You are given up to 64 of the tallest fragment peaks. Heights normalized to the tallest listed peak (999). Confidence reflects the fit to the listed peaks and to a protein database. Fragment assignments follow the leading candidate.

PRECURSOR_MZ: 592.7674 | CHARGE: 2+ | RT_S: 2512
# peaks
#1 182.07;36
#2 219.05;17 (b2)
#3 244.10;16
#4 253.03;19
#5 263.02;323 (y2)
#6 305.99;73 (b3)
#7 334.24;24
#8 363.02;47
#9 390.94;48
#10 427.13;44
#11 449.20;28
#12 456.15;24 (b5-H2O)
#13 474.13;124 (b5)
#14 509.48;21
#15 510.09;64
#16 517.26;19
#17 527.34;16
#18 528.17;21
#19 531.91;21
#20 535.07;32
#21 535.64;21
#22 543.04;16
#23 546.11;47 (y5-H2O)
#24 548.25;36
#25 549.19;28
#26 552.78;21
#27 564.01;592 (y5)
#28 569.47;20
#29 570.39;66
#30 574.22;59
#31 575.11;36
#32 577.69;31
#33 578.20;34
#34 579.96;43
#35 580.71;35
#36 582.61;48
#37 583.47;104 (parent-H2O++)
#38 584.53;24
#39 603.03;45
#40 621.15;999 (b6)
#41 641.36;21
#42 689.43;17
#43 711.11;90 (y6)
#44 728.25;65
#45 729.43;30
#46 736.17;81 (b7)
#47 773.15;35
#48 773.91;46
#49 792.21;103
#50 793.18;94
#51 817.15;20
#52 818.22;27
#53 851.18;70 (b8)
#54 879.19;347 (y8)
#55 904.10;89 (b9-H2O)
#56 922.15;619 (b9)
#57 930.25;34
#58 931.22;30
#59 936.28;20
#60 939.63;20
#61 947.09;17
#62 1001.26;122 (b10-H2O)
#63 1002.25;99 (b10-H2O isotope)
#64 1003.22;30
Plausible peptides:
1. FASPAFDDAPF 0.99
Mods: none | Chemical formula: C57H73N11O17 | Error: +1.4 ppm | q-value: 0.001 | Species: Halobacterium salinarum | Observed mass: 1183.520 Da | Cleavage: one end was not made by the enzyme | Residues the ladder does not order: F1-A2, P4-A5, P10-F11

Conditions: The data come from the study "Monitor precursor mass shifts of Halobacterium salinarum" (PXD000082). Organisms in this study: Halobacterium salinarum and Homo sapiens. Experimental condition: strain: NRC-1; material: gas vesicle-depleted cell lysate; medium: complex Halobacterium medium with trace metals (CM+). Enzyme used for proteolysis: trypsin. Fragment spectra were generated by CID and measured on LTQ Orbitrap. Fragment masses are of low resolution, good to about 0.5 m/z.